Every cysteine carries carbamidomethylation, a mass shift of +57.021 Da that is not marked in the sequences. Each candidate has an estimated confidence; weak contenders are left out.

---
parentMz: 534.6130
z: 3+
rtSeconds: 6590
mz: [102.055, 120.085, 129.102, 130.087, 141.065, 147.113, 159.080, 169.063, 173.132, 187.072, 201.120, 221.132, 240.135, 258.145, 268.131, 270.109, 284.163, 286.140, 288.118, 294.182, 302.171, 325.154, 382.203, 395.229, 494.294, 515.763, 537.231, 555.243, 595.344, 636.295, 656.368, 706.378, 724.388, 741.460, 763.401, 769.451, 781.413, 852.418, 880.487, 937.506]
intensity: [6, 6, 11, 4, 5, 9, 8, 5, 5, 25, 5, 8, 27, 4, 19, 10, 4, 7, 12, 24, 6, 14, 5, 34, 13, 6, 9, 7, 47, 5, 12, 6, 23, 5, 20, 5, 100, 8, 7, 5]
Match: RLESIGLENTEANR, tentative, 60%
Marked peaks:
656.368 → b6
769.451 → b7
382.203 → b3-NH3
880.487 → b8-H2O
741.460 → a7
102.055 → immonium E

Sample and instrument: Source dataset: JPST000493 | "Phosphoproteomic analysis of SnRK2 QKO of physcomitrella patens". Sample details: organism: Physcomitrella patens. The proteins had been digested by trypsin. The mass spectrometer used for acquisition was TripleTOF 5600.